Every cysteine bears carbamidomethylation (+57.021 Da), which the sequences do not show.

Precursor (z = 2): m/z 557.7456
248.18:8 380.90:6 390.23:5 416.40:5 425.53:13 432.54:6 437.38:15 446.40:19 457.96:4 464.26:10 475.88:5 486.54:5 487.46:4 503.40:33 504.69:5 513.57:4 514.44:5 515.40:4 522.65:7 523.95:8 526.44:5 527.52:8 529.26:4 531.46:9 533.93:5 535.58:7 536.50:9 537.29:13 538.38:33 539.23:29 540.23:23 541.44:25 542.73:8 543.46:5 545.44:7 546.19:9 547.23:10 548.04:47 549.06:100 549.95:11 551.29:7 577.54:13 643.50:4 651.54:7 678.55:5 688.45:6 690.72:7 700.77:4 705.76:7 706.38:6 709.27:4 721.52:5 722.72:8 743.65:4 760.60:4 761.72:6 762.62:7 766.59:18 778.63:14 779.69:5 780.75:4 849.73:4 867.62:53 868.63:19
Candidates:
- SCTDITFDR: near certain
Mods: only the fixed ones
Chemical formula: C45H71N13O18S
Theoretical neutral mass: 1113.4761 Da
Bonds covered: 5 of 8
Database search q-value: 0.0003
Precursor neutral mass: 1113.477 Da
Annotation: 248.18 is b2+ | 425.53 is y7-H2O++ | 437.38 is y3+ | 464.26 is b4+ | 538.38 is y4+ | 549.06 is p-H2O++ | 651.54 is y5+ | 678.55 is b6+ | 766.59 is y6+ | 867.62 is y7+ | 868.63 is y7+ 13C

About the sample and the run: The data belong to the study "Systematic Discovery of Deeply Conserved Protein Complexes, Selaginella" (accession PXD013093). Species sampled: Selaginella moellendorffii. Recorded for this sample: run type: fraction series; material: green tissue; extract: native protein extract, size exclusion chromatography; fraction: SEC fraction 30. Proteolytic enzyme: trypsin. Source instrument: Orbitrap Fusion Lumos. Fragment tolerance: 0.5 m/z.